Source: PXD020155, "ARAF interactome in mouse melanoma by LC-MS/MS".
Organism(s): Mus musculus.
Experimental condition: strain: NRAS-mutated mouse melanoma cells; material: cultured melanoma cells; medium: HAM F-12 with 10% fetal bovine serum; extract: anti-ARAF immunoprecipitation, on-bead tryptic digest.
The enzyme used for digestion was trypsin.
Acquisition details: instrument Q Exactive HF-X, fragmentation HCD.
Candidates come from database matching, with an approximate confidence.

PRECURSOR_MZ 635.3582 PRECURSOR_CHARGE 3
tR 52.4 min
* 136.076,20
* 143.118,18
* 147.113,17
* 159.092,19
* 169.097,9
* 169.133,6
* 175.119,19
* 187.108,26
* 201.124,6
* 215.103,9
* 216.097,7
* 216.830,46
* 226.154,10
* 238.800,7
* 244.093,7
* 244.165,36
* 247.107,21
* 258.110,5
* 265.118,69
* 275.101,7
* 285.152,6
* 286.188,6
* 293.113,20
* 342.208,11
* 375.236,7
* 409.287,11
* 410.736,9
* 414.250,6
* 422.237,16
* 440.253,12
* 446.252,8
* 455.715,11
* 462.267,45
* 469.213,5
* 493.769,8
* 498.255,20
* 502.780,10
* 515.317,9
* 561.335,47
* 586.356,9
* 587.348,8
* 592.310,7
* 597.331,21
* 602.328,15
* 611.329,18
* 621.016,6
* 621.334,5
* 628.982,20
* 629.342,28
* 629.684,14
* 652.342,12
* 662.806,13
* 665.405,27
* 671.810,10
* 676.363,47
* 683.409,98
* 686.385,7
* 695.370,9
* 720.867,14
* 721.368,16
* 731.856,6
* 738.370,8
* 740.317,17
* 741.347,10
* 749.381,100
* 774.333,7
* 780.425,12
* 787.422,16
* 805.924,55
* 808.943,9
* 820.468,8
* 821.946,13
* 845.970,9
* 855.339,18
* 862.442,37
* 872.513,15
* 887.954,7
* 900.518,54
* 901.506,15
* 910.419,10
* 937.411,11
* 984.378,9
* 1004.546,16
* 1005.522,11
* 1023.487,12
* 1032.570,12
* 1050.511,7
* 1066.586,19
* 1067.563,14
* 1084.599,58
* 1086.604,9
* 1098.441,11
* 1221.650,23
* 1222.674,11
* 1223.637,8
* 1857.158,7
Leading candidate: DVTTRITLPSHPALGTPK
Match confidence: 0.99
Not ruled out: nothing close
Formula: C84H142N24O26 | Precursor mass error: +0.0 ppm | Share of listed intensity explained: 35% | Organism: Mus musculus | Stretches of unproven order: D1-V2, T3-I6, P9-S10, L14-G15
Peak labels: 683.409 y7, 1084.599 b10, 900.518 b8, 244.165 y2, 665.405 y7-H2O, 187.108 a2, 1221.650 b11, 1066.586 b10-H2O, 611.329 b11 2+, 147.113 y1, 1004.546 y10, 787.422 b7, 872.513 a8, 602.328 b11-H2O 2+, 629.684 prec-NH3 3+, 1067.563 b10-NH3, 821.946 b16-H2O 2+, 780.425 b15 2+, 440.253 internal PALGT, 342.208 y7 2+, 502.780 y10 2+, 226.154 y2-H2O, 515.317 y5, 695.370 b13 2+, 410.736 y8 2+, 586.356 y6, 215.103 b2, 493.769 y10-H2O 2+, 820.468 y8, 686.385 b6
Likely also present: EYIGHRDGIWDVSVTR [z=3] - 175.119 y1, 293.113 b2, 375.236 y3, 462.267 y4, 561.335 y5, 676.363 y6, 862.442 y7